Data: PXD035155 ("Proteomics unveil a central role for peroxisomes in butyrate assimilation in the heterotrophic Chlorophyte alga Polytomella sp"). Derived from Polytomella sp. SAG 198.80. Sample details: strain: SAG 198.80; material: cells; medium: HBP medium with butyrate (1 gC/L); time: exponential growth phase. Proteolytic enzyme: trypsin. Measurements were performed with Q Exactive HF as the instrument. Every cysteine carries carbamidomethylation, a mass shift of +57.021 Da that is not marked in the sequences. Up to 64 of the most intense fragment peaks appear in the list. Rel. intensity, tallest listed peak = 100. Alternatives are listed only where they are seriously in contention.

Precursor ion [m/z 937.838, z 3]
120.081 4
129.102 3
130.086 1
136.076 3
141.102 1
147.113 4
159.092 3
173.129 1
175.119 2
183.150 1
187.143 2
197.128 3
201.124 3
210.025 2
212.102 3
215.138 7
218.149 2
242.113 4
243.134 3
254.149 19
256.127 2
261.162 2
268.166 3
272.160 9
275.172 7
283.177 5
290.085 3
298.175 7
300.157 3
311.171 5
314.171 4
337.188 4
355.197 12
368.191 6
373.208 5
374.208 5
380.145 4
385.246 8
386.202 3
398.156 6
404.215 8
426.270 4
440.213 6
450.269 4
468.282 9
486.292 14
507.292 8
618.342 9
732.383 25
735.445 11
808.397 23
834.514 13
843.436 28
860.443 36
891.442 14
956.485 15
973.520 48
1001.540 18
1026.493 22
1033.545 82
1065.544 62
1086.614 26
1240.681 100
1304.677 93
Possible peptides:
1. ASLITPVPGGVGPM(+15.99)TIAM(+15.99)LLQNTLEGAK (prob. 0.99)
Modified residues: oxidation on M14 and oxidation on M18 | Monoisotopic mass: 2810.4922 Da | Matched intensity: 76% | Backbone bonds with an ion: 14 of 27 | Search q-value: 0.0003 | Precursor neutral mass: 2810.492 Da
Annotated peaks: y1 (147.113), y2 (218.149), y3 (275.172), y4 (404.215), y6 (618.342), y7 (732.383), y8 (860.443), y9 (973.520), y10 (1086.614), y12 (1304.677), y21^2+ (1065.544), b3 (272.160), b4 (385.246), b5 (486.292), y1-H2O (129.102), y1-NH3 (130.086), y2-NH3 (201.124), y4-H2O (386.202), y8-NH3 (843.436), y12-CH4SO (1240.681), y21-CH4SO^2+ (1033.545), b3-H2O (254.149), b5-H2O (468.282), int IT-CO (187.143), int PV (197.128), int PGG (212.102), int IT (215.138), int LE (243.134), int TPV (298.175), int LEG (300.157), int VPGG (311.171), int PGGVG (368.191), int M(+15.99)LL (374.208), int PVPGGV (507.292)